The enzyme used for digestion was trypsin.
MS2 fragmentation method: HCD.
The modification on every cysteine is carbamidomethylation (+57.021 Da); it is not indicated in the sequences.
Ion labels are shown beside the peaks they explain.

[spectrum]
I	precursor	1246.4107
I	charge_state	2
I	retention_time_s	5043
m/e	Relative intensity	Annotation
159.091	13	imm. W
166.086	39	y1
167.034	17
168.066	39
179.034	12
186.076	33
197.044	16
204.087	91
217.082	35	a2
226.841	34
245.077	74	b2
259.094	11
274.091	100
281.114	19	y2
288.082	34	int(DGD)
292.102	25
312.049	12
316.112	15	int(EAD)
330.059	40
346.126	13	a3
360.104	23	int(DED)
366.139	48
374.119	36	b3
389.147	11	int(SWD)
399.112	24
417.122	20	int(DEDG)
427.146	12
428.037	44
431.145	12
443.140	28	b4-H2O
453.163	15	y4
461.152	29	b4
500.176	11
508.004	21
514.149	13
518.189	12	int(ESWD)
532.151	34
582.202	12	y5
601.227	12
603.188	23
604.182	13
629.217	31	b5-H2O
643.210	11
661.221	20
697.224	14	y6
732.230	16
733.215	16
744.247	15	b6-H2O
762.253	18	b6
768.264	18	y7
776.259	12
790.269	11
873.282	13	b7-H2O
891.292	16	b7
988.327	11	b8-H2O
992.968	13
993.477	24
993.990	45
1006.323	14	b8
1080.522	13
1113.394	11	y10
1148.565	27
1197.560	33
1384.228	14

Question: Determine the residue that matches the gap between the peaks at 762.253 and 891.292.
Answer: Here the gap is 129.039, a match for glutamate (E) with its residue mass of 129.043.

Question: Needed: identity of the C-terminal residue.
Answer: Phenylalanine [F].

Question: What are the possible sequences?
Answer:
  DEESWDEDDEESEEADEDGDF (prob. 0.99)

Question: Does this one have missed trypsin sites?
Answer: No.

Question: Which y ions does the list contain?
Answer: y1, y2, y4, y5, y6, y7 and y10.

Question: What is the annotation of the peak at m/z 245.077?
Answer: The annotation at m/z 245.077 is b2, which stands for the first 2 residues (DE), charge 1+.